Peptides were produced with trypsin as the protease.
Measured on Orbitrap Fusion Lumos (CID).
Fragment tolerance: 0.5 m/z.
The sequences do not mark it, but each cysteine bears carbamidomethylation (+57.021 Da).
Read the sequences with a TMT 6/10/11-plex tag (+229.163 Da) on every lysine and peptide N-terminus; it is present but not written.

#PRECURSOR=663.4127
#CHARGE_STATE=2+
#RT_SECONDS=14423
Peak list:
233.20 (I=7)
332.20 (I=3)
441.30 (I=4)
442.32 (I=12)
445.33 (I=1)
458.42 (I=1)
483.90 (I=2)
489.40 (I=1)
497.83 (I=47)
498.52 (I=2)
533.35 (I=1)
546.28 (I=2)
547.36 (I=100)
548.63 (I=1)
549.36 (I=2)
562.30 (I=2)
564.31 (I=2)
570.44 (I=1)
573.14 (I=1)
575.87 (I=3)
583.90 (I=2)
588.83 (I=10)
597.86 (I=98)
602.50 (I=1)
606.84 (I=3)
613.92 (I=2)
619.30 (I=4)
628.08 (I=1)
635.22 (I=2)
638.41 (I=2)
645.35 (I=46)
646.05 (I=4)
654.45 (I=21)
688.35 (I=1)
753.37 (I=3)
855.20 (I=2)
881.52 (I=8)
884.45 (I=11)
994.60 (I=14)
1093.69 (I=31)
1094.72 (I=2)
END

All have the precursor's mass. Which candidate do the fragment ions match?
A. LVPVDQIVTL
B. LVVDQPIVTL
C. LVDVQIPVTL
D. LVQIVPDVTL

A: LVPVDQIVTL. Number of matched b and y ions: 12 for A, 8 for B, 6 for C and 7 for D.

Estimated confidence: very strong, 99%
Labelled peaks: y2 233.20; y3 332.20; y4 445.33; y8 884.45; b2 442.32; b4 638.41; b5 753.37; b6 881.52; b7 994.60; b8 1093.69; p-H2O^2 654.45; b8+i 1094.72